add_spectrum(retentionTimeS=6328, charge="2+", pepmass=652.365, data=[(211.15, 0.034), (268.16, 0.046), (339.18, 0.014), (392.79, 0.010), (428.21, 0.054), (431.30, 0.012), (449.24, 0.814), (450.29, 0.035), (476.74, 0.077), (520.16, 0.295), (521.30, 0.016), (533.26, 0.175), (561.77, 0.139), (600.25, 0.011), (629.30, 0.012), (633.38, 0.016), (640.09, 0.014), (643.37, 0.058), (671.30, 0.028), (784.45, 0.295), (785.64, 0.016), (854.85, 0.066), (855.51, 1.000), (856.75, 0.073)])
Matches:
1. (+229.16)-QNQALAPIGY 90%
Chemical formula: C56[13C]4H95N14[15N]O17
Matched intensity: 75%
Backbone bonds with an ion: 3 of 9
Protein: Tenascin (PAPYR_951, A0ABQ8UT77)
Location: 630-639
Taxon: Paratrimastix pyriformis
Specificity: one end was not made by the enzyme
Order not shown by the fragments: Q1-A4, P7-Y10
Annotated peaks:
- y4, 449.24
- y5, 520.16
- b4, 671.30
- b5, 784.45
- b6, 855.51
- y4 13C, 450.29
- y5 13C, 521.30
- b5 13C, 785.64

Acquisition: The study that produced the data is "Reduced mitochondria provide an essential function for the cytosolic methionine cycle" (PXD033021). The sample originates from Paratrimastix pyriformis. The protease here was trypsin. Instrument used: Orbitrap Fusion. Fragmentation used: CID. Low-resolution MS/MS; allow 0.5 m/z on fragment masses.